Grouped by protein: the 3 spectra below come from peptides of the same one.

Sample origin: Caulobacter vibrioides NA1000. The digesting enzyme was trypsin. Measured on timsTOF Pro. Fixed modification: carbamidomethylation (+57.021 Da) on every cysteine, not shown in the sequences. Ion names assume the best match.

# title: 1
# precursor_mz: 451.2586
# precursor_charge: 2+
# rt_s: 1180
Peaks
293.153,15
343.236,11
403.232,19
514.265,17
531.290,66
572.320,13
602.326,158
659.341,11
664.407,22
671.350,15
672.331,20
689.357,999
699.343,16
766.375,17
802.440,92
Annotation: 403.232 y3 +LDR; 531.290 y4 +Q; 602.326 y5 +A; 689.357 y6 +S; 802.440 y7 +I; 514.265 y4-NH3; 293.153 y5-NH3^2; 671.350 y6-H2O; 672.331 y6-NH3
Peptide: VISAQLDR
Probability: 99%
Alternative assignments: none found

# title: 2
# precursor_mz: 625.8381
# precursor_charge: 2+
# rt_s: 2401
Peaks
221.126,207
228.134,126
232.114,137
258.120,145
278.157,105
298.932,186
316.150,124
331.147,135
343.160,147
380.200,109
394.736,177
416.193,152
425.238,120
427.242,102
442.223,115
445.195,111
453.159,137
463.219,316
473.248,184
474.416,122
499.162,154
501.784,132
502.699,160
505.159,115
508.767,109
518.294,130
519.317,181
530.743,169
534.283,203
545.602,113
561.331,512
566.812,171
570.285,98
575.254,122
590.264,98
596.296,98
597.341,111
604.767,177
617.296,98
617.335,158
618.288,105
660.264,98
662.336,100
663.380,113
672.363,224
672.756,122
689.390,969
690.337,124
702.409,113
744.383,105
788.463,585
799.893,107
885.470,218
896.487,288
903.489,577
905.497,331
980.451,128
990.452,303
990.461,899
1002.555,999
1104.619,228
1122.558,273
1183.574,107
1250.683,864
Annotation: 561.331 y5; 689.390 y6 +Q; 788.463 y7 +V; 394.736 y7^2; 903.489 y8 +D; 1002.555 y9 +V; 501.784 y9^2; 463.219 b4; 690.337 b6 +VQ; 672.363 y6-NH3; 885.470 y8-H2O; 221.126 a2; 617.335 precursor-NH3^2; 316.150 TVD internal; 343.160 DVQ internal
Peptide: FTVDVQSVISR
Probability: 99%
Alternative assignments: none found

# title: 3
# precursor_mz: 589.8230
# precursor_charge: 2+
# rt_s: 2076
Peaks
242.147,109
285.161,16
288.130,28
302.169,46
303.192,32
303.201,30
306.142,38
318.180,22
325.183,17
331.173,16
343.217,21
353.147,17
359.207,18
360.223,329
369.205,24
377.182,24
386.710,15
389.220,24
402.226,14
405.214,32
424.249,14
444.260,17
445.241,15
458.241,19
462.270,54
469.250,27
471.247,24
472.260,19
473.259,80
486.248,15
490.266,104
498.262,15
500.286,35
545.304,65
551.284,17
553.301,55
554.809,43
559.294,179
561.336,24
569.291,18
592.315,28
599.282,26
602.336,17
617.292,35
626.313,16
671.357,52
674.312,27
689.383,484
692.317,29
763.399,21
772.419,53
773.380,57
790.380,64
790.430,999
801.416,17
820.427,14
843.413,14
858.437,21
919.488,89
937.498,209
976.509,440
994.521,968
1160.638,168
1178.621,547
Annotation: 303.201 y3 +VGK; 360.223 y4 +G; 689.383 y7 +VTE; 790.430 y8 +T; 937.498 y9 +F; 469.250 y9^2; 994.521 y10 +G; 242.147 b3 +ALG; 389.220 b4 +F; 490.266 b5 +T; 772.419 y8-H2O; 386.710 y8-H2O^2; 919.488 y9-H2O; 976.509 y10-H2O; 545.304 y11-H2O^2; 472.260 b5-H2O; 801.416 b8-H2O; 858.437 b9-H2O; 462.270 a5; 302.169 TVT internal; 318.180 LGF internal; 405.214 GFTV internal
Peptide: ALGFTVTEGVGK
Probability: 99%
Alternative assignments: none found

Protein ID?
N-acyl-L-amino acid amidohydrolase (CCNA_02900, A0A0H3CBR1).

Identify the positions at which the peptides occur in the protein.
VISAQLDR (31-38), ALGFTVTEGVGK (73-84), FTVDVQSVISR (251-261).

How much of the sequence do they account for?
7% coverage, from 31 of 437 residues.